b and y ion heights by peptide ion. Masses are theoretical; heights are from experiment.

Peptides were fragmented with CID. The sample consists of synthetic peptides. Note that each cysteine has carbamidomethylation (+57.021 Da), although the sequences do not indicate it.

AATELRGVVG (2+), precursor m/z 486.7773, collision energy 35
175.108	19	y2
244.129	4	b3
331.198	3	y4
373.172	3	b4
399.727	15	b8++
415.740	15	y8++
449.261	100	b9++
451.259	2	y9++
600.383	7	y6
642.357	6	b6
729.425	4	y7
798.447	56	b8
830.473	3	y8

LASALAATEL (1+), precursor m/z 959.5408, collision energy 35
456.282	5	b5
504.266	5	y5
527.319	13	b6
598.356	30	b7
617.350	5	y6
688.388	3	y7
699.404	30	b8
775.420	7	y8
828.446	100	b9
846.457	3	y9

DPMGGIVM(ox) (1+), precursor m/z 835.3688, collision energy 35
265.122	3	y2
435.227	3	y4
458.170	10	b5
492.249	9	y5
571.254	63	b6
623.289	6	y6
670.323	100	b7
720.342	4	y7

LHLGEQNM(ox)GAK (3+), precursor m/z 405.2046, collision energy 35
147.113	11	y1
211.607	3	y4++
251.150	17	b2
268.628	14	y5++
275.171	58	y3
332.658	33	y6++
339.682	100	b6++
364.234	14	b3
396.704	22	b7++
421.256	6	b4
422.207	28	y4
425.690	6	y8++
470.221	53	b8++
482.232	11	y9++
498.732	6	b9++
534.251	39	b10++
536.250	92	y5
550.298	36	b5
550.761	14	y10++
664.308	6	y6
678.357	8	b6

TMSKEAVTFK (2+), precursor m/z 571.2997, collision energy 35
233.095	10	b2
294.181	9	y2
320.127	4	b3
395.229	19	y3
411.740	4	y7++
424.713	1	b8++
448.222	3	b4
455.256	73	y8++
494.297	9	y4
498.247	11	b9++
520.776	22	y9++
565.334	17	y5
577.265	3	b5
648.302	6	b6
694.377	50	y6
747.371	16	b7
822.472	19	y7
848.418	11	b8
909.504	100	y8
995.487	10	b9

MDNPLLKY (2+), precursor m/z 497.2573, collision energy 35
182.081	53	y1
247.075	37	b2
310.176	78	y2
317.202	3	y5++
361.118	26	b3
374.224	12	y6++
406.720	10	b7++
423.260	30	y3
431.737	2	y7++
458.170	4	b4
536.344	10	y4
571.254	17	b5
633.397	84	y5
684.339	100	b6
747.440	77	y6
812.433	51	b7
862.467	49	y7

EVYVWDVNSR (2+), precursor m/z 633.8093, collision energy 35
229.118	4	b2
262.151	3	y2
376.194	15	y3
392.182	12	b3
438.222	3	y7++
475.262	8	y4
491.250	13	b4
519.754	14	y8++
590.289	41	y5
677.329	6	b5
776.369	100	y6
792.356	2	b6
875.437	18	y7
891.425	3	b7
1038.500	16	y8

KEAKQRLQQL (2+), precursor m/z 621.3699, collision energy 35
258.145	3	b2
260.160	7	y2
329.182	7	b3
371.222	5	b6++
388.219	4	y3
427.764	4	b7++
457.277	22	b4
491.793	33	b8++
492.801	39	y8++
501.303	3	y4
555.823	100	b9++
557.322	49	y9++
585.336	2	b5
657.404	21	y5
741.437	7	b6
785.463	46	y6
854.521	25	b7
913.558	15	y7
982.579	26	b8
984.595	60	y8
1113.637	15	y9

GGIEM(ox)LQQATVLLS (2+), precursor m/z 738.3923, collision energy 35
219.134	15	y2
332.218	15	y3
603.371	38	y6
859.488	8	y8
873.413	15	b8
972.572	15	y9
1045.498	15	b10
1144.567	100	b11
1257.651	92	b12

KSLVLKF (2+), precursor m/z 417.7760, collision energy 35
166.086	90	y1
214.647	5	b4++
216.134	5	b2
253.670	3	y4++
271.189	4	b5++
294.181	27	y2
310.213	2	y5++
329.218	3	b3
335.237	30	b6++
353.729	9	y6++
407.265	18	y3
428.287	11	b4
506.334	13	y4
541.371	59	b5
619.418	26	y5
669.466	92	b6
706.450	100	y6

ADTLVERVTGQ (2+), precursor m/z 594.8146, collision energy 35
187.071	9	b2
204.098	23	y2
288.119	7	b3
305.146	19	y3
401.203	9	b4
404.214	8	y4
451.259	1	y8++
493.269	8	b9++
500.271	20	b5
501.783	14	y9++
521.780	7	b10++
559.296	3	y10++
560.315	17	y5
629.314	6	b6
689.358	53	y6
785.415	11	b7
788.426	42	y7
884.484	50	b8
901.510	6	y8
985.531	100	b9
1002.558	2	y9
1042.553	26	b10

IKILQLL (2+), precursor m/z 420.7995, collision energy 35
132.102	17	y1
242.186	67	b2
245.186	54	y2
298.710	2	b5++
355.270	69	b3
364.257	6	y6++
373.245	70	y3
468.354	85	b4
486.329	9	y4
596.413	60	b5
599.413	100	y5
709.497	82	b6
727.508	15	y6

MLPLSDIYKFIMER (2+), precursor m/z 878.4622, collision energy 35
435.202	2	y3
548.286	2	y4
651.332	4	y10++
695.354	7	y5
707.874	2	y11++
756.400	100	y12++
770.412	2	b7
812.942	4	y13++
823.449	5	y6
986.513	9	y7
1099.597	5	y8
1208.638	1	b10
1214.624	4	y9
1301.656	6	y10
1321.722	1	b11
1414.740	1	y11
1511.793	5	y12

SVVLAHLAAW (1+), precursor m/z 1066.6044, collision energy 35
399.260	2	b4
470.297	1	b5
597.314	7	y5
607.356	18	b6
668.352	5	y6
720.440	53	b7
781.436	6	y7
791.477	59	b8
862.515	100	b9
880.504	4	y8
979.572	3	y9